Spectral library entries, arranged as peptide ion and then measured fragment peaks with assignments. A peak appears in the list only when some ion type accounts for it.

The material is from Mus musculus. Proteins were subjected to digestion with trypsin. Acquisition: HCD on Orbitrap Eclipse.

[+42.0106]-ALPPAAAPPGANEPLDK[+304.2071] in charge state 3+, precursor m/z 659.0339
227.139 7 b2
240.134 10 int PAA
266.150 15 int PPA
305.215 11 tag ion
311.171 8 int PAAA
323.172 6 int APPG
326.172 6 int PLD
337.187 33 int PPAA
380.229 12 y4-NH3 2+
388.746 24 y4 2+
408.224 56 int PPAAA
437.214 20 int PPGAN
451.320 72 y1
469.205 8 int PGANE
505.278 7 int PPAAAP
563.318 4 b6
566.257 39 int PPGANE
566.347 100 y2
622.844 5 y9 2+
671.371 19 y10 2+
671.872 21 y10 2+ M+1
679.431 37 y3
776.484 71 y4
1147.634 5 y8
1244.679 8 y9
Estimated probability: 0.99

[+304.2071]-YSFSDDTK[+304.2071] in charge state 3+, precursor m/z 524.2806
120.081 60 F immonium
136.076 1 Y immonium
175.072 4 int SD-CO
185.056 4 int SD-H2O
189.087 5 int DT-CO
199.071 1 int DT-H2O
203.066 14 int SD
207.113 6 int SF-CO
217.082 4 int DT
217.098 2 int SF-H2O
231.061 4 int DD
235.108 3 int SF
267.682 4 y2-H2O 2+
276.688 5 y2 2+
300.083 2 int SDD-H2O
305.215 15 tag ion
314.099 1 int DDT-H2O
318.094 7 int SDD
325.196 8 y3-H2O 2+
332.109 2 int DDT
382.710 3 y4-H2O 2+
426.225 2 y5-H2O 2+
434.294 1 y1-NH3
440.283 11 a1
451.320 99 y1
468.278 47 b1
527.316 9 a2
534.358 4 y2-H2O
537.300 37 b2-H2O
552.368 44 y2
555.310 100 b2
649.385 14 y3-H2O
667.395 22 y3
674.384 23 a3
684.368 13 b3-H2O
702.379 47 b3
761.416 4 a4
764.412 11 y4-H2O
771.401 7 b4-H2O
782.422 12 y4
789.411 14 b4
851.444 8 y5-H2O
869.454 5 y5
886.427 2 b5-H2O
904.438 15 b5
1001.454 1 b6-H2O
1019.464 12 b6
Estimated probability: 0.99

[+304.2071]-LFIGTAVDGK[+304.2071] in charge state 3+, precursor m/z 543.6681
120.081 4 F immonium
141.066 6 int GT-H2O
143.118 5 int IG-CO
145.097 2 int TA-CO
159.076 1 int GT
171.113 3 int IG
173.092 2 int TA
187.108 2 int VD-CO
215.103 3 int VD
254.675 1 y2 2+
286.140 2 int AVD
305.215 8 tag ion
390.304 5 a1
418.299 26 b1
451.320 19 y1
508.342 60 y2
537.372 4 a2
565.367 100 b2
605.358 8 y3-H2O
623.369 86 y3
650.457 5 a3
678.451 40 b3
704.428 3 y4-H2O
722.437 22 y4
735.473 39 b4
793.475 4 y5
808.526 4 a5
818.510 41 b5-H2O
836.521 21 b5
879.563 3 a6
889.546 9 b6-H2O
907.558 24 b6
Estimated probability: 0.99

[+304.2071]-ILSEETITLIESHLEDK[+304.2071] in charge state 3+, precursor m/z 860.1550
110.071 50 H immonium
187.144 15 int TI-CO
197.103 8 int SH-CO
197.128 13 int TI-H2O
215.139 17 int TI
223.156 8 int HL-CO
225.098 22 int SH
251.150 12 int HL
305.215 42 tag ion
338.183 10 int SHL
354.141 16 int ESH
390.304 32 a1
418.299 68 b1
451.320 81 y1
467.225 13 int IESH
473.271 9 y5 2+
516.787 7 y6 2+
531.383 43 b2
566.347 44 y2
600.405 9 b3-H2O
618.415 27 b3
677.380 10 y3-H2O
694.388 9 y9 2+
695.390 74 y3
719.462 8 a4
729.448 11 b4-H2O
747.458 52 b4
808.474 59 y4
876.500 91 b5
942.536 8 b14 2+
945.532 30 y5
959.537 50 b6-H2O
977.548 100 b6
1032.564 25 y6
1072.621 20 b7-H2O
1090.631 28 b7
1143.598 11 y7-H2O
1161.607 27 y7
1173.669 49 b8-H2O
1191.679 39 b8
1274.690 17 y8
1286.752 21 b9-H2O
1304.764 12 b9
1417.849 11 b10
1488.826 17 y10
Estimated probability: 0.99